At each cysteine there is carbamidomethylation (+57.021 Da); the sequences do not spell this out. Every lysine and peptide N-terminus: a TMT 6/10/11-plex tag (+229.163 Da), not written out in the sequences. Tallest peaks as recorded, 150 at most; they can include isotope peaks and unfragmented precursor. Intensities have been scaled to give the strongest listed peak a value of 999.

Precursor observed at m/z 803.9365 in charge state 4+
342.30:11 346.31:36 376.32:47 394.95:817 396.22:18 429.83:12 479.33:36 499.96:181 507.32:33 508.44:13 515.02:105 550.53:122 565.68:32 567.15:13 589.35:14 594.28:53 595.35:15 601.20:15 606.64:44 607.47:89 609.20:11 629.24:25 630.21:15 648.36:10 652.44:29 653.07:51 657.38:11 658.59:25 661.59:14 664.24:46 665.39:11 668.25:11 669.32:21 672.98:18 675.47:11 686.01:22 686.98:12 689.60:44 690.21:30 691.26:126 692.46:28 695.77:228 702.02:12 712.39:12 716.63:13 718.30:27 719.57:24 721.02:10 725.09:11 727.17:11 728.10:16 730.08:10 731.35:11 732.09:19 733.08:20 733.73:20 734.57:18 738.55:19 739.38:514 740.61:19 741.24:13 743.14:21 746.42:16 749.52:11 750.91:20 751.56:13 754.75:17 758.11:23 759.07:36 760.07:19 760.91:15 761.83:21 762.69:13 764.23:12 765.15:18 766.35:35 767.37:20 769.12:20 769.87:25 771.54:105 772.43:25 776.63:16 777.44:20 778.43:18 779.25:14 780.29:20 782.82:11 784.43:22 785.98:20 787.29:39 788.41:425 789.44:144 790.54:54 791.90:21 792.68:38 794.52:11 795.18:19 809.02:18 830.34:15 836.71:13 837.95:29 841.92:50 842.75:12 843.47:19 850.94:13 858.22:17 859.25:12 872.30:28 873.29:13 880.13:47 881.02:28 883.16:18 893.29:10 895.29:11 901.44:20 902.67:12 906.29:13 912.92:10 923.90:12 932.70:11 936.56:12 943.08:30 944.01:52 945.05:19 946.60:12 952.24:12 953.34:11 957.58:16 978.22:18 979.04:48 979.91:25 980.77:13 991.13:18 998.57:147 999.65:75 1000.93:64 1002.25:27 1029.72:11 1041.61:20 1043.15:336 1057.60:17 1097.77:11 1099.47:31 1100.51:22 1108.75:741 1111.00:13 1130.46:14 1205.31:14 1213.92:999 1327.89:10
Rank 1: EQELEVAAINPNHPLAQMPLPPSMK - 99%
Theoretical neutral mass: 3211.7139 Da
Intensity explained: 32%
Bond coverage: 13 of 24
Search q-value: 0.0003
Species: Homo sapiens
Fragment annotation:
376.32,y1
507.32,y2
594.28,y3
691.26,y4
788.41,y5
394.95,y5^2
901.44,y6
998.57,y7
499.96,y7^2
944.01,y15^2
1000.93,y16^2
515.02,b7^2
1099.47,b8
550.53,b8^2
837.95,b13^2
943.08,b15^2
508.44,y2 13C
595.35,y3 13C
692.46,y4 13C
789.44,y5 13C
999.65,y7 13C
1100.51,b8 13C

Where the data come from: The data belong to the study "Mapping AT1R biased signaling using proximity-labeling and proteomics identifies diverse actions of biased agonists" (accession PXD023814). The sample was sourced from Homo sapiens. Recorded for this sample: material: cells (streptavidin-enriched proximity-labeled proteins); genotype: doxycycline-inducible AT1R-APEX overexpression; extract: biotin-streptavidin enrichment; method: TMT multiplexed labeling, Orbitrap. Proteins were cut into peptides with trypsin. Spectra were acquired by CID fragmentation. Fragments were measured at unit resolution, so match them within 0.5 m/z.